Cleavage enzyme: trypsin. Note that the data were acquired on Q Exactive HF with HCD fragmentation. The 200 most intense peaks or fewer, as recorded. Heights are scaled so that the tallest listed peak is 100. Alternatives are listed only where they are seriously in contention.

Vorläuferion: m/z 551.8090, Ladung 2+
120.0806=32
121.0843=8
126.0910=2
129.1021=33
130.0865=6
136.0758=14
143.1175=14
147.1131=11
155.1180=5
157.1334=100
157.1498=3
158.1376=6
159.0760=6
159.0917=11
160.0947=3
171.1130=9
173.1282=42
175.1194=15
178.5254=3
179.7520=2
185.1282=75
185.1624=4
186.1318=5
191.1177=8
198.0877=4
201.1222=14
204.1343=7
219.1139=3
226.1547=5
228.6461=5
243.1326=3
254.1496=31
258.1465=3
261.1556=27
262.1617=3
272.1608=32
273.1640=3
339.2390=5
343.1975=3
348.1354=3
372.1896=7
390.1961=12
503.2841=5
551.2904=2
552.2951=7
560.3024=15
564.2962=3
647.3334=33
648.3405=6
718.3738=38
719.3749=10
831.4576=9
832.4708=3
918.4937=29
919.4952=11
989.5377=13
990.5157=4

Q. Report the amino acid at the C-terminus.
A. Lysine, K.

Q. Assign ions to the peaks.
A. y1-H2O (129.1021) | y1-NH3 (130.0865) | GL-CO internal (143.1175) | y1 (147.1131) | a2 (157.1334) | a2+i (158.1376) | AS internal (159.0760) | GL internal (171.1130) | SL-CO internal (173.1282) | b2 (185.1282) | b2+i (186.1318) | SL internal (201.1222) | y2 (204.1343) | LE internal (243.1326) | b3-H2O (254.1496) | SGL internal (258.1465) | y3 (261.1556) | y3+i (262.1617) | b3 (272.1608) | b3+i (273.1640) | ASLA internal (343.1975) | y4-H2O (372.1896) | y4 (390.1961) | y5 (503.2841) | y6 (560.3024) | y7 (647.3334) | y7+i (648.3405) | y8 (718.3738) | y8+i (719.3749) | y9 (831.4576) | y10 (918.4937) | y10+i (919.4952) | y11 (989.5377)

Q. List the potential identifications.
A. IASLASGLEGGK
Certainty: 0.99

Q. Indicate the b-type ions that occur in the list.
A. b2 and b3.